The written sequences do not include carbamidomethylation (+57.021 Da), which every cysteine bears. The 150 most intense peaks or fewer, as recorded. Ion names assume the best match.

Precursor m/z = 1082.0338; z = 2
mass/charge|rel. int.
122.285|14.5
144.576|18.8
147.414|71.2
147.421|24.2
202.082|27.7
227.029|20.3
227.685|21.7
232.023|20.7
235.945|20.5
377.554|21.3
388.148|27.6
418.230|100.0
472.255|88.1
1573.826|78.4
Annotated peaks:
y4+: 418.230
y14+: 1573.826
b2+ +NS: 202.082
b4+ +DA: 388.148
Proposed sequence: NSDATTPTQVNFENLLPSSK
Confidence: possible

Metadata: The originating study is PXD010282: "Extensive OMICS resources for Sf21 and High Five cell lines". Species in the dataset: Spodoptera frugiperda and Trichoplusia ni. Conditions of this sample: strain: High Five; material: cells; extract: tryptic peptides, high pH reversed-phase prefractionated; method: MaxQuant Andromeda peak list, HCD FTMS. Peptides were generated by digestion with trypsin. The peak lists were processed by MaxQuant, which moves fragments of known charge to their 1+ m/z.